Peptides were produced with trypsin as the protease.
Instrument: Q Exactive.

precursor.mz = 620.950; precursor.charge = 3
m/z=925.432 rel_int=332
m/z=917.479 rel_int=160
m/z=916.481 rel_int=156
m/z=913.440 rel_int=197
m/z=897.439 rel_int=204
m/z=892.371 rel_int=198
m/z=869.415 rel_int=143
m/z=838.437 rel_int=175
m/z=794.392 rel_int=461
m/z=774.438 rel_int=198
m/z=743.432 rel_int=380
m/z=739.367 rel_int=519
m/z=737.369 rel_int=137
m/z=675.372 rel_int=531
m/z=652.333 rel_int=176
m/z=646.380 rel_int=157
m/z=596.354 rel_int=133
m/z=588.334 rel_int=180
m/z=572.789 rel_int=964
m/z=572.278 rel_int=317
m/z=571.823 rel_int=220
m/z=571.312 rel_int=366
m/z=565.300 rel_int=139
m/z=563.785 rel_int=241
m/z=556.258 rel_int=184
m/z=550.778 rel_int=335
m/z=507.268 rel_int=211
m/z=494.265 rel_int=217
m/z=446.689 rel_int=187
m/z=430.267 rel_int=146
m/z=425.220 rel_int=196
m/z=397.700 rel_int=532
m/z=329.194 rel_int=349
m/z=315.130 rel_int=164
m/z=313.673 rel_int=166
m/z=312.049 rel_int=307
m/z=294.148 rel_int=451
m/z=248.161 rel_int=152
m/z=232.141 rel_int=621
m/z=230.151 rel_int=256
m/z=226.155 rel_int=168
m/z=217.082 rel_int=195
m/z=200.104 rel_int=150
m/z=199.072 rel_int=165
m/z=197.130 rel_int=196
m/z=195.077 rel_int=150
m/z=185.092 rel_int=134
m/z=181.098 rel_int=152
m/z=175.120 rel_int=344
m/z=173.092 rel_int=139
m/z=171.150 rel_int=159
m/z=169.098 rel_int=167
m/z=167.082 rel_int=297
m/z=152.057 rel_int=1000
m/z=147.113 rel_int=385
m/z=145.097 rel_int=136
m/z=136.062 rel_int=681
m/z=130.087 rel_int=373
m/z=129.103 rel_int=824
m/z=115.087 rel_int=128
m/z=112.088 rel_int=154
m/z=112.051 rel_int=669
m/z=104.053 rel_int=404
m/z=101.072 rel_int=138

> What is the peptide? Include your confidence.
TARPGS(ph)GQGMVSSASIM(ox)K
Estimated confidence: confident, 98%
Other candidates: -

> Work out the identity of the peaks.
{"101.072": "immonium Q", "104.053": "immonium M", "112.088": "immonium R-NH3", "129.103": "y1-H2O", "130.087": "y1-NH3", "145.097": "a2", "147.113": "y1", "173.092": "b2", "230.151": "y2-CH4SO", "294.148": "y2", "329.194": "b3", "397.700": "b9-H3PO4 2+", "430.267": "y4-CH4SO", "446.689": "b9 2+", "494.265": "y4", "565.300": "y5", "588.334": "y6-CH4SO", "652.333": "y6", "675.372": "y7-CH4SO", "737.369": "b8-H3PO4", "739.367": "y7", "774.438": "y8-CH4SO", "794.392": "b9-H3PO4", "838.437": "y8", "892.371": "b9", "925.432": "b10-H3PO4"}

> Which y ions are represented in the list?
y1, y2, y4, y5, y6, y7 and y8.

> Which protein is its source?
Exocyst complex protein exo70 (exo70, Q6MFS1), residues 537 to 554.

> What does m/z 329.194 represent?
m/z 329.194 corresponds to b3, i.e. the first 3 residues (TAR), charge 1+.